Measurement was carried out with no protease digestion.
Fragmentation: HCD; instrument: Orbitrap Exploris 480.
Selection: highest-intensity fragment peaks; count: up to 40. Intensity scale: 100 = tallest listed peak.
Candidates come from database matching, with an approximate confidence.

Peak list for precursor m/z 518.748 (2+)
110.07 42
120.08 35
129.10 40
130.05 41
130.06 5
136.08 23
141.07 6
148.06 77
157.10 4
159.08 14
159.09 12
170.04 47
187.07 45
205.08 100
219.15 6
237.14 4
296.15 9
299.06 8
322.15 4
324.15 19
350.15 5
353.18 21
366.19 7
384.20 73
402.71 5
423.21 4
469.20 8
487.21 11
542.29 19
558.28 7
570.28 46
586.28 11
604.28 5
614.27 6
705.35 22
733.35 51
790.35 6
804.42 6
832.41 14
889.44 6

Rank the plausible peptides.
{"FVHWYVGE": "99%"}

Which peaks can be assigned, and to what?
205.08 [y2]; 148.06 [y1]; 384.20 [b3]; 733.35 [b5]; 570.28 [b4]; 187.07 [y2-H2O]; 110.07 [immonium H]; 130.05 [y1-H2O]; 129.10 [int. VG-CO]; 120.08 [immonium F]; 136.08 [immonium Y]; 705.35 [a5]; 324.15 [int. HW]; 542.29 [a4]; 832.41 [b6]; 159.09 [immonium W]; 586.28 [int. VHWY]; 487.21 [int. HWY]; 296.15 [int. HW-CO]; 366.19 [b3-H2O]; 804.42 [a6]; 889.44 [b7]; 219.15 [a2]; 790.35 [y6]; 350.15 [int. WY]; 157.10 [int. VG]; 237.14 [int. VH]; 322.15 [int. WY-CO]; 423.21 [int. VHW]